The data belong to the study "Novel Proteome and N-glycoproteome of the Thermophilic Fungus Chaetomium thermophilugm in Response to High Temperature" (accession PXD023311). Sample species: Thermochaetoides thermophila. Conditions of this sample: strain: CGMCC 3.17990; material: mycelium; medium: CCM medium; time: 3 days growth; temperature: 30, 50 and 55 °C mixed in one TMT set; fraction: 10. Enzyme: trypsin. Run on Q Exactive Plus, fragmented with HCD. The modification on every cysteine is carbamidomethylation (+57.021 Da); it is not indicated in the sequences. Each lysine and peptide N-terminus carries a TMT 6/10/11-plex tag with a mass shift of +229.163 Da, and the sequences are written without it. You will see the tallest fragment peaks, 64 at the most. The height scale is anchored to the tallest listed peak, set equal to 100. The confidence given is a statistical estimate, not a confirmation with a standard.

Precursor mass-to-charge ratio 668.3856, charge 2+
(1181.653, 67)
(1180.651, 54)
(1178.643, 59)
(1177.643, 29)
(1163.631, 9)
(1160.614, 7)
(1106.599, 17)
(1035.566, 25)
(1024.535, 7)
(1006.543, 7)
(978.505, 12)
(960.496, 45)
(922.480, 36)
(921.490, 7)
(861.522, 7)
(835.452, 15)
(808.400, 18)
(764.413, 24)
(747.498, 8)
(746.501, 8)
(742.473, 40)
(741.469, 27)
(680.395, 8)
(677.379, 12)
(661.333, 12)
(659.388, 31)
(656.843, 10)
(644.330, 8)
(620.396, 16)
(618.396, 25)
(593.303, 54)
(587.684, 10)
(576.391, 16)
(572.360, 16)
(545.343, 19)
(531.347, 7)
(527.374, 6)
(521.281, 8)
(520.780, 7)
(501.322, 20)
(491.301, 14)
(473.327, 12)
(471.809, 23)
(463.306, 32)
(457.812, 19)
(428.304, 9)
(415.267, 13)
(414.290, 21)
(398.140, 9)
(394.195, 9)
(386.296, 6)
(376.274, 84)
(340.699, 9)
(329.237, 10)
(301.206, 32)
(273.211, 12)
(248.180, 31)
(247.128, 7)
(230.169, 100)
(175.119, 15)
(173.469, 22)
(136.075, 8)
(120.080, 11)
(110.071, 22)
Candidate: ALSASWDK [very strong, 99%]
Modified residues: only the fixed ones | Calculated mass: 1334.7600 Da | Intensity explained: 38% | Bonds covered: 7 of 7 | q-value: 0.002 | From protein: Putative guanine nucleotide-binding protein (CTHT_0047160, G0S9U0) | Location: 78-85 | Taxon: Chaetomium thermophilum | Neutral mass: 1334.757 Da | Order not fixed by the main ion series: none
Assigned peaks:
(1181.653, 67) "?"
(1180.651, 54) "?"
(1178.643, 59) "?"
(1177.643, 29) "?"
(1163.631, 9) "?"
(1160.614, 7) "?"
(1106.599, 17) "?"
(1035.566, 25) "y7"
(1024.535, 7) "?"
(1006.543, 7) "?"
(978.505, 12) "?"
(960.496, 45) "b7"
(922.480, 36) "y6"
(921.490, 7) "?"
(861.522, 7) "?"
(835.452, 15) "y5"
(808.400, 18) "?"
(764.413, 24) "y4"
(747.498, 8) "?"
(746.501, 8) "?"
(742.473, 40) "?"
(741.469, 27) "?"
(680.395, 8) "?"
(677.379, 12) "y3"
(661.333, 12) "?"
(659.388, 31) "b5"
(656.843, 10) "?"
(644.330, 8) "?"
(620.396, 16) "?"
(618.396, 25) "?"
(593.303, 54) "?"
(587.684, 10) "?"
(576.391, 16) "?"
(572.360, 16) "b4"
(545.343, 19) "?"
(531.347, 7) "?"
(527.374, 6) "?"
(521.281, 8) "?"
(520.780, 7) "?"
(501.322, 20) "b3"
(491.301, 14) "y2"
(473.327, 12) "a3"
(471.809, 23) "?"
(463.306, 32) "?"
(457.812, 19) "?"
(428.304, 9) "?"
(415.267, 13) "?"
(414.290, 21) "b2"
(398.140, 9) "?"
(394.195, 9) "?"
(386.296, 6) "a2"
(376.274, 84) "y1"
(340.699, 9) "?"
(329.237, 10) "?"
(301.206, 32) "b1"
(273.211, 12) "a1"
(248.180, 31) "?"
(247.128, 7) "?"
(230.169, 100) "whole tag"
(175.119, 15) "?"
(173.469, 22) "?"
(136.075, 8) "?"
(120.080, 11) "?"
(110.071, 22) "?"